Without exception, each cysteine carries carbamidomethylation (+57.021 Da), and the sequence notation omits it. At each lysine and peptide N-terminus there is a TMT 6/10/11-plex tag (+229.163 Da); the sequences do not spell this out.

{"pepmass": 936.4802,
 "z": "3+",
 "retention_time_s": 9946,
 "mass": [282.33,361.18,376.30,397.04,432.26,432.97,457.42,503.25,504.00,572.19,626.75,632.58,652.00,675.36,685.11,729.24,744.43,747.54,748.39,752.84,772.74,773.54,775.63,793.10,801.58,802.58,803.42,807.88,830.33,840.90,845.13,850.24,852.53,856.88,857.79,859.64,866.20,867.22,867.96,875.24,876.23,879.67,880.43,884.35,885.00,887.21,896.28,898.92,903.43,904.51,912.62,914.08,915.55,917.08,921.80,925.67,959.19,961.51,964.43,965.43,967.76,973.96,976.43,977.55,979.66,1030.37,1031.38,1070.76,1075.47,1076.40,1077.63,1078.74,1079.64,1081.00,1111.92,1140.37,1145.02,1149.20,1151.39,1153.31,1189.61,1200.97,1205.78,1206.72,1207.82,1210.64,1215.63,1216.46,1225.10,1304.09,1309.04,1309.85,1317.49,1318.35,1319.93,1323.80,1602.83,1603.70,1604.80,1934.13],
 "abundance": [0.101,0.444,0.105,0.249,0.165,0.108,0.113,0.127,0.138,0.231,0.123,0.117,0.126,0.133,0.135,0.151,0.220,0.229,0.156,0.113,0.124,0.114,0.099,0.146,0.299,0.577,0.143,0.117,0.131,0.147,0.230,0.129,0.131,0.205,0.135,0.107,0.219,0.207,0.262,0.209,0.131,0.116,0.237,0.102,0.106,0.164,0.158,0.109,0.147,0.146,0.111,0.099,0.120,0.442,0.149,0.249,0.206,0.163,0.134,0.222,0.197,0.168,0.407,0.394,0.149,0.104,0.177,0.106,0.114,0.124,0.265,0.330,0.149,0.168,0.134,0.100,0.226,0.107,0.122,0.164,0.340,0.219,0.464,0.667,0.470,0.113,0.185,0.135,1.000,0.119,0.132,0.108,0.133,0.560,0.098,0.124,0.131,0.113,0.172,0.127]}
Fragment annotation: 361.18 -> y(2), 432.26 -> y(3), 503.25 -> y(4), 747.54 -> y(6), 875.24 -> y(7), 976.43 -> y(8), 1075.47 -> y(9), 1206.72 -> y(10), 1602.83 -> y(14), 866.20 -> y(15)^2, 572.19 -> b(3), 1077.63 -> b(8), 1205.78 -> b(9), 1031.38 -> b(17)^2, 1153.31 -> b(19)^2, 1317.49 -> b(22)^2, 1189.61 -> y(10)-NH3, 912.62 -> b(7)-H2O, 801.58 -> b(13)^2 or a(6), 876.23 -> y(7) isotope, 1207.82 -> y(10) isotope, 1603.70 -> y(14) isotope
Possible peptides:
  LTQLSGTFQPLADMVTQDEAAWR	99%
Formula: C121[13C]4H196N31[15N]O39S
Mass error: +0.9 ppm
Intensity explained: 29%
Bonds covered: 12 of 22
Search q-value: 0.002
Protein match: Dynein-1-alpha heavy chain (PAPYR_6141, A0ABQ8UIC2)
Taxon: Paratrimastix pyriformis
Measured neutral mass: 2806.419 Da

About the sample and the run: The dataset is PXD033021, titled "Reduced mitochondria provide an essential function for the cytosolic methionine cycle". The specimen is from Paratrimastix pyriformis. Recorded for this sample: material: cells; tmt channels: differential centrifugation subcellular fractions (LOPIT). Proteolysis was carried out with trypsin. Instrument: Orbitrap Fusion (fragmentation by CID). MS2 resolution: low (0.5 m/z tolerance).